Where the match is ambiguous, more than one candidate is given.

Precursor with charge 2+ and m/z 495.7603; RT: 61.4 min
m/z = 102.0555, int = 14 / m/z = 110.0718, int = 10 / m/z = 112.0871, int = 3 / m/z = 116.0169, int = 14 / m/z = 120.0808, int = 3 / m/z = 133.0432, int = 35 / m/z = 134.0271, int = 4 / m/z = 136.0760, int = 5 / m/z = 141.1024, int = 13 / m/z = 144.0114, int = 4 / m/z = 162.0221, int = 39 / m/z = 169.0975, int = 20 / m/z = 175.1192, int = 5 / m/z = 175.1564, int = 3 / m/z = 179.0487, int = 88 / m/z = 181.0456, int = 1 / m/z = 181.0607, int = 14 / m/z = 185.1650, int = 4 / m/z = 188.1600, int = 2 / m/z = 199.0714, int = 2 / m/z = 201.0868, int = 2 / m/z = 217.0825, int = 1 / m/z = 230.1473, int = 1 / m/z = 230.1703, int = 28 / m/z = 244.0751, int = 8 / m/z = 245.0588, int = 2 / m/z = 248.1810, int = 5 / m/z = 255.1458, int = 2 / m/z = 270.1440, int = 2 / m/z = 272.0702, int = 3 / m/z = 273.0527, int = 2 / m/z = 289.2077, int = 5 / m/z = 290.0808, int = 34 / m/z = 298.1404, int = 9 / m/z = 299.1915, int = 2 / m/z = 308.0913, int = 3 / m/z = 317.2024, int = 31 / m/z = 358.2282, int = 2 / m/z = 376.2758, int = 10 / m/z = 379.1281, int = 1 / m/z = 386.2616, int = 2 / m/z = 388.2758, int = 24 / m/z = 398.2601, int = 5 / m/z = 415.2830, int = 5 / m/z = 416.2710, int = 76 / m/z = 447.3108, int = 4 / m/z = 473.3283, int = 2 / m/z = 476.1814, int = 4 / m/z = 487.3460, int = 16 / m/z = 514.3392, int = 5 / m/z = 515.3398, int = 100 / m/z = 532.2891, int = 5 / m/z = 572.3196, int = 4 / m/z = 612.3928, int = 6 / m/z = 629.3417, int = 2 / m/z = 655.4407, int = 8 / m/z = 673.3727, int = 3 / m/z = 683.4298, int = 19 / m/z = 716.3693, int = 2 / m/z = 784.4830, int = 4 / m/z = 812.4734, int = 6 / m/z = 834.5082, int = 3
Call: (tmt)-SVVPAEC(cam)
Confidence: 0.99
Mods: a TMT 6/10/11-plex tag on the N-terminus and carbamidomethylation on C7
Chemical formula: C39[13C]4H72N9[15N]O14S
Theoretical neutral mass: 989.5055 Da
Mass error: +0.6 ppm
Intensity explained: 74%
Bond coverage: 6 of 6
Observed mass: 989.506 Da
Order not shown by the fragments: none
What each peak is: immonium E (102.0555), immonium C(cam) (133.0432), internal PA-CO (141.1024), internal PA (169.0975), y1 (179.0487), internal AE (201.0868), tag ion (230.1703), a1 (289.2077), y2-H2O (290.0808), internal PAE (298.1404), y2 (308.0913), b1 (317.2024), y3 (379.1281), a2 (388.2758), b2-H2O (398.2601), b2 (416.2710), y4 (476.1814), a3 (487.3460), b3 (515.3398), b4 (612.3928), b5 (683.4298), a6 (784.4830), b6 (812.4734)

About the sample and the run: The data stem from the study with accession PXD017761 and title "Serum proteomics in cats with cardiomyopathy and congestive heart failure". The sample material stems from Felis catus. Recorded for this sample: material: serum. Digestion protease: trypsin. Which instrument? Q Exactive.